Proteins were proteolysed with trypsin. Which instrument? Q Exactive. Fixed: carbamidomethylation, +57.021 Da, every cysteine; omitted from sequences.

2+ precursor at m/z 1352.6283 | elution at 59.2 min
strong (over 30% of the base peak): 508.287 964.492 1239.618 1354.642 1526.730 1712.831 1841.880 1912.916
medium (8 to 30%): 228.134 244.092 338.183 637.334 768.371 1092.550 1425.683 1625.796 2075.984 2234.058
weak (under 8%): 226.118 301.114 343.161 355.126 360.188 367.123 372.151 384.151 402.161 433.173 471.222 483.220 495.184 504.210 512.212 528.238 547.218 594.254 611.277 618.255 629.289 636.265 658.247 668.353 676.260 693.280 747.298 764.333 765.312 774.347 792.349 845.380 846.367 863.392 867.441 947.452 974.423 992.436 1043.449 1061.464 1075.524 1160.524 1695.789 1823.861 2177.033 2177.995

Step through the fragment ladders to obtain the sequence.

The precursor at m/z 1352.6283, charge 2+, has a neutral mass of 2703.242 Da.

From a start of water plus a proton (19.018), the y ions read from the C-terminal end:
y2 338.183: +319.165 = possibly R + Y (order not shown)
y4 508.287: +170.104 = possibly A + V, or G + L/I (order not shown)
y5 637.334: +129.047 = E
y6 768.371: +131.037 = M
y7 867.441: +99.070 = V
y8 964.492: +97.051 = P
y9 1092.550: +128.058 = Q
y10 1239.618: +147.068 = F
y11 1354.642: +115.024 = D
y12 1425.683: +71.041 = A
y13 1526.730: +101.047 = T
y14 1625.796: +99.066 = V
y15 1712.831: +87.035 = S
y16 1841.880: +129.049 = E
y17 1912.916: +71.036 = A
y18 2075.984: +163.068 = Y
y19 2177.033: +101.049 = T
y20 2234.058: +57.025 = G
What remains between the final y ion and the whole peptide (MH+)? 470.19 = unidentified residues

b ions read from the N-terminal end; the starting point is a proton (1.007):
b2 228.134: +227.127 = possibly A + R, or L/I + N, or Q + V (order not shown)
b3 343.161: +115.027 = D
b4 471.222: +128.061 = Q
b5 528.238: +57.016 = G
b6 629.289: +101.051 = T
b7 792.349: +163.060 = Y
b8 863.392: +71.043 = A
b9 992.436: +129.044 = E

Putting the steps together: (227.127 Da)DQGTYAESVTADFQPVME(170.104 Da)(319.165 Da). This is not a full sequence.

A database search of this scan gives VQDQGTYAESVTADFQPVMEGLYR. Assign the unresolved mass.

- VQ: calculated 227.127, observed 227.127
- GL: calculated 170.106, observed 170.104
- YR: calculated 319.164, observed 319.165
The peptide's calculated mass is 2703.249 Da.

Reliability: 99%
Annotation: {"226.118": "internal-QP", "228.134": "b2", "244.092": "internal-QD", "301.114": "internal-DQG", "338.183": "y2", "343.161": "b3", "372.151": "internal-QDQ", "402.161": "internal-DQGT", "471.222": "b4", "508.287": "y4", "528.238": "b5", "611.277": "b6-H2O", "629.289": "b6", "637.334": "y5", "768.371": "y6", "774.347": "b7-H2O", "792.349": "b7", "845.380": "b8-H2O", "846.367": "b8-NH3", "863.392": "b8", "867.441": "y7", "964.492": "y8", "974.423": "b9-H2O", "992.436": "b9", "1061.464": "b10-H2O", "1075.524": "y9-NH3", "1092.550": "y9", "1160.524": "b11-H2O", "1239.618": "y10", "1354.642": "y11", "1425.683": "y12", "1526.730": "y13", "1625.796": "y14", "1695.789": "y15-NH3", "1712.831": "y15", "1823.861": "y16-H2O", "1841.880": "y16", "1912.916": "y17", "2075.984": "y18", "2177.033": "y19", "2234.058": "y20"}